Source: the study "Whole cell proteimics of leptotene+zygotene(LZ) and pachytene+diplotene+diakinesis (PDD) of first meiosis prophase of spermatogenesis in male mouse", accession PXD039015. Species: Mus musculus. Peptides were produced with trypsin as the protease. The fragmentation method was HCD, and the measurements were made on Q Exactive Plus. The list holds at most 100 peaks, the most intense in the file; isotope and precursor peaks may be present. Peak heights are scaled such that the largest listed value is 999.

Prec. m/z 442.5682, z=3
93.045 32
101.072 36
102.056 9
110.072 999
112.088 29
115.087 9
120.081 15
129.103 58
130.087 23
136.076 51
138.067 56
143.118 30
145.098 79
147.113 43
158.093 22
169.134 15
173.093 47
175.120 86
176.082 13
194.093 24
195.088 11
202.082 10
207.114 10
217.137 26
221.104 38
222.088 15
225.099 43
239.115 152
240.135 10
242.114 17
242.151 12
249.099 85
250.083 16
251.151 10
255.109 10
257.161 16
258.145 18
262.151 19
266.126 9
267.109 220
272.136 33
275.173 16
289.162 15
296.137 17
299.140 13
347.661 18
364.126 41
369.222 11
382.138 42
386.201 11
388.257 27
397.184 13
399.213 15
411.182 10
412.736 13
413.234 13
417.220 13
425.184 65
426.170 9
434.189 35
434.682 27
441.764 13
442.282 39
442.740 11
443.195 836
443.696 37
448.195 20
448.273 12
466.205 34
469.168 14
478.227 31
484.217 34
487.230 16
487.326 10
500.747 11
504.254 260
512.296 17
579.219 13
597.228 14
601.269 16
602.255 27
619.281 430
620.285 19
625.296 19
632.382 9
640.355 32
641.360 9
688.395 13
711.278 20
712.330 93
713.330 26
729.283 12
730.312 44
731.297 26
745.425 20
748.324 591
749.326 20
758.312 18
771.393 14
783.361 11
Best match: SHATSPGSNVIQK, 99%
Mass error: +7.0 ppm | Protein: Centrosomal protein of 85 kDa (Cep85, Q8BMK0) | Neutral mass: 1324.683 Da | Stretches of unproven order: S1-H2, S8-N9
Labelled peaks: Q immonium (101.072); H immonium (110.072); y1-H2O (129.103); y1-NH3 (130.087); y1 (147.113); b2 (225.099); internal-SPG (242.114); y2-H2O (257.161); y2-NH3 (258.145); y2 (275.173); b3 (296.137); y3 (388.257); b4 (397.184); b9-H2O(2+) (411.182); y8-H2O(2+) (412.736); b5-H2O (466.205); b5 (484.217); y4 (487.326); y6 (688.395); y7 (745.425)
Likely also present: TASFSESR, charge 2, m/z 442.71; its peaks: b2 (173.093); y1 (175.120); y2 (262.151); y4 (478.227); y5 (625.296); y6 (712.330); y7 (783.361)